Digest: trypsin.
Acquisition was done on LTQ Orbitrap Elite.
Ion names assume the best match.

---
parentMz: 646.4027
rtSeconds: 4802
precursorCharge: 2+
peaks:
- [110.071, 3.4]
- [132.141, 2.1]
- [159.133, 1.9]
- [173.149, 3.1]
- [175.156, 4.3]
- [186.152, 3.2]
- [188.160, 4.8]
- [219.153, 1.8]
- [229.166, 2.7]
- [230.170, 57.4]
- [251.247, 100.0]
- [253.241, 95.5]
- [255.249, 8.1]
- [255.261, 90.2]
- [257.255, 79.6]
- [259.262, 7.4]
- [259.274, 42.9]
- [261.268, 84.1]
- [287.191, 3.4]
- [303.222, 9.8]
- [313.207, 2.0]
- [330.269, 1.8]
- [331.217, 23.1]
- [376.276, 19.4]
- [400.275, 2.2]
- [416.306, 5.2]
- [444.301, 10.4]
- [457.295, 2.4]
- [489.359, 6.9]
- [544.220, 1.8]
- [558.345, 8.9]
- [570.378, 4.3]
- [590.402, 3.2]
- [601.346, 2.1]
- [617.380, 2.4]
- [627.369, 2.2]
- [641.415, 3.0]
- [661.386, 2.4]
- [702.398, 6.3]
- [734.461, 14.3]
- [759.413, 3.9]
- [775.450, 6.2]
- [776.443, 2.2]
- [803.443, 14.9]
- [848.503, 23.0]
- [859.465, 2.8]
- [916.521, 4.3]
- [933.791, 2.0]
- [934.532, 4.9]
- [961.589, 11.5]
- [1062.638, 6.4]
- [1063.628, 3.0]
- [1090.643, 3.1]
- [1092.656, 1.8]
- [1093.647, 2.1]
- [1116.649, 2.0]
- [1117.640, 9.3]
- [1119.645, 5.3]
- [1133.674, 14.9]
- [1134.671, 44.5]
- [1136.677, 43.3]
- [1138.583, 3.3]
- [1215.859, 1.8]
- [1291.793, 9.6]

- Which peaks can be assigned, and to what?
  230.170,tag ion
303.222,a_1
331.217,b_1
376.276,y_1
416.306,a_2
444.301,b_2
489.359,y_2
558.345,b_3
590.402,y_3
627.369,b_4-18
702.398,b_5
734.461,y_5
775.450,a_6
803.443,b_6
848.503,y_6
916.521,b_7
961.589,y_7
1291.793,parent

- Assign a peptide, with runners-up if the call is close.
  - (tmt)-TINSGTLK(tmt): confident

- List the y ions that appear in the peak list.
  y1, y2, y3, y5, y6 and y7.

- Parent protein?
  S-phase kinase-associated protein 1 (MGAL_10B079707, A0A8B6GBX1), residues 87 to 94 (shared; other genes: 1).